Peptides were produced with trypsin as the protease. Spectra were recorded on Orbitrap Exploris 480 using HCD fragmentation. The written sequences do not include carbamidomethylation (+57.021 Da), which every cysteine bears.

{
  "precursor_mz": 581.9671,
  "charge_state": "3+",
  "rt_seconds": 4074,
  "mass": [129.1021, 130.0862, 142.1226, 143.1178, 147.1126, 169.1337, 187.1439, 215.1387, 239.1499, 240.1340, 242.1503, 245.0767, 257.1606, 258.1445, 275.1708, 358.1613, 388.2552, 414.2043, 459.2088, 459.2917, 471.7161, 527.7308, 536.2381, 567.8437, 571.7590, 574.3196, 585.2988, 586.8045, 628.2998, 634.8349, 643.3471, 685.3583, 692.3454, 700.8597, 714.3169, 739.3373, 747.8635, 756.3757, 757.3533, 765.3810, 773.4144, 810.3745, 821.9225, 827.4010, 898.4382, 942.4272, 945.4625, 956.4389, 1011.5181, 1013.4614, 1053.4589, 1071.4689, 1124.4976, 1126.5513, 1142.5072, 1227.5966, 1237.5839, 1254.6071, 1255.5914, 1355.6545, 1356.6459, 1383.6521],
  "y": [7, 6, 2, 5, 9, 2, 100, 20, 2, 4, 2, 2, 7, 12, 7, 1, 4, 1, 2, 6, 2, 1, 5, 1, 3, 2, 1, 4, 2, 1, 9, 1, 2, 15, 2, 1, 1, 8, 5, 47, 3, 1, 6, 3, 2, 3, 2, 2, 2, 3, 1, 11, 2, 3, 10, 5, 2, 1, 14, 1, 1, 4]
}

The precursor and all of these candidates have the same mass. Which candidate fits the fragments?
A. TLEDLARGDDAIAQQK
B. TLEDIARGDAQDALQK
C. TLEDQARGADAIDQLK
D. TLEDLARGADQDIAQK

Choice B, TLEDIARGDAQDALQK. Ion types: b and y; matched: 11 for A, 15 for B, 9 for C and 12 for D.

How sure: very high
Ion assignments: 129.1021 y1-H2O, 130.0862 y1-NH3, 147.1126 y1, 187.1439 a2, 215.1387 b2, 242.1503 int. LQ, 245.0767 int. ED, 257.1606 y2-H2O, 258.1445 y2-NH3, 275.1708 y2, 358.1613 int. LED, 388.2552 y3, 459.2088 b4, 459.2917 y4, 574.3196 y5, 586.8045 y11++, 634.8349 y12-NH3++, 643.3471 y12++, 692.3454 y13-NH3++, 700.8597 y13++, 765.3810 y14++, 773.4144 y7, 821.9225 y15++, 945.4625 y9, 1356.6459 b13